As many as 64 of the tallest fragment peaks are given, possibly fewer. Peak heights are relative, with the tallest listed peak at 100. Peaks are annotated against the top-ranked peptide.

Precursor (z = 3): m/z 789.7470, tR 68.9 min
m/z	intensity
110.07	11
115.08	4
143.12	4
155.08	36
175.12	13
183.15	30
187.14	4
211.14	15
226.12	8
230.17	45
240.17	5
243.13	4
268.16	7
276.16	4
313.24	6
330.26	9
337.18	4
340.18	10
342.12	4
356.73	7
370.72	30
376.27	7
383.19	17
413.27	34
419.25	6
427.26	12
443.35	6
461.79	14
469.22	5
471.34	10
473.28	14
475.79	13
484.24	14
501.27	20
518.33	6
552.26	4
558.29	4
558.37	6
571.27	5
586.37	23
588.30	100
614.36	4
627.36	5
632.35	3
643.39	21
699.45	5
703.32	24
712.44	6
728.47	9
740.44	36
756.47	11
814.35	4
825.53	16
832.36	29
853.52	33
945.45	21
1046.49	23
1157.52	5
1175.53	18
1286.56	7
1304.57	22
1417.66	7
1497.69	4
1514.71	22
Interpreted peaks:
| m/z | ion |
|---|---|
| 175.12 | y1 +R |
| 276.16 | y2 +T |
| 501.27 | y4 +PQ |
| 588.30 | y5 +S |
| 703.32 | y6 +D |
| 832.36 | y7 +E |
| 945.45 | y8 +L |
| 1046.49 | y9 +T |
| 1175.53 | y10 +E |
| 1304.57 | y11 +E |
| 1417.66 | y12 +I |
| 1514.71 | y13 +P |
| 155.08 | b2 +PG |
| 268.16 | b3 +I |
| 383.19 | b4 +D |
| 740.44 | b5 +K(tmt) |
| 370.72 | b5^2+ |
| 853.52 | b6 +L |
| 427.26 | b6^2+ |
| 475.79 | b7^2+ +P |
| 484.24 | y4-NH3 |
| 571.27 | y5-NH3 |
| 814.35 | y7-H2O |
| 1157.52 | y10-H2O |
| 1286.56 | y11-H2O |
| 240.17 | a3 |
| 712.44 | a5 |
| 825.53 | a6 |
| 183.15 | LP-CO internal |
| 211.14 | LP internal |
| 226.12 | PQ internal |
| 243.13 | IE internal |
| 340.18 | PIE internal |
| 443.35 | K(tmt)L-CO internal |
| 469.22 | PIEE internal |
| 471.34 | K(tmt)L internal |
| 473.28 | DK(tmt) internal |
| 586.37 | IDK(tmt) internal |
| 643.39 | GIDK(tmt) internal |
| 699.45 | IDK(tmt)L internal |
| 230.17 | whole tag |
Proposed peptide: PGIDK(tmt)LPIEETLEDSPQTR (confidence 99%)
Chemical formula: C100[13C]4H172N25[15N]O36; Share of listed intensity explained: 81%; Observed mass: 2366.219 Da; Residues whose order the peaks leave open: P1-G2, P16-Q17

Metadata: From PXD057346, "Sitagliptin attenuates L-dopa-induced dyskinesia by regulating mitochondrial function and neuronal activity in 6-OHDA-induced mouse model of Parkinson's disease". Organism(s): Mus musculus. Recorded for this sample: run type: fraction series; material: striatum; mixed conditions: vehicle + L-dopa and sitagliptin + L-dopa; fraction: fraction 03. Digested with trypsin. For these measurements the instrument was Orbitrap Exploris 240 and fragmentation was done by HCD.